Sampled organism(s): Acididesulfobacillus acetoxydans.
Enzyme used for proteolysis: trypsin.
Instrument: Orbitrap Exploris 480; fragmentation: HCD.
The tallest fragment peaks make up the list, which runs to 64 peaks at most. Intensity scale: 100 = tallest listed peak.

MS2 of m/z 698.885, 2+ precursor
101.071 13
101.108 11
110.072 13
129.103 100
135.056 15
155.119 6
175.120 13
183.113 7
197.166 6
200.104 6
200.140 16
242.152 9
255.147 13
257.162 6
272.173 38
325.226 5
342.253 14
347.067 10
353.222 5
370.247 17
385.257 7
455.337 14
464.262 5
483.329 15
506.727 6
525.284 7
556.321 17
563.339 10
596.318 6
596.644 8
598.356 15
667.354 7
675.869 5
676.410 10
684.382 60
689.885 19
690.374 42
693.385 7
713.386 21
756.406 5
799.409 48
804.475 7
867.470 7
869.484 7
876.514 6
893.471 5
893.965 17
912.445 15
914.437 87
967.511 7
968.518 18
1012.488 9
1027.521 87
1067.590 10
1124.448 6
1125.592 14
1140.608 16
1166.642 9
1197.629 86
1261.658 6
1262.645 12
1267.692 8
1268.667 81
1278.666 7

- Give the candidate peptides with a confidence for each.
  KAGLLDDQGNLPR (confidence 0.99)

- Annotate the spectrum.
  101.071 immonium Q, 101.108 a1, 175.120 y1, 183.113 b2-NH3, 200.140 b2, 242.152 int(AGL), 255.147 y2-NH3, 257.162 b3, 272.173 y2, 342.253 a4, 353.222 b4-NH3, 370.247 b4, 385.257 y3, 455.337 a5, 483.329 b5, 556.321 y5, 598.356 b6, 667.354 y6-NH3, 684.382 y6, 689.885 precursor-H2O++, 690.374 precursor-NH3++, 713.386 b7, 799.409 y7, 914.437 y8, 1027.521 y9, 1125.592 b11, 1140.608 y10, 1197.629 y11, 1268.667 y12

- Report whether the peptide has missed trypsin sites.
  Yes: after K1 (1 in all).

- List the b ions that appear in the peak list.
  b2, b3, b4, b5, b6, b7 and b11.

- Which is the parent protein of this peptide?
  Guanine/hypoxanthine permease PbuG (DEACI_0278, A0A8S0XD00), residues 281 to 293.

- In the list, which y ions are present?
  y1, y2, y3, y5, y6, y7, y8, y9, y10, y11 and y12.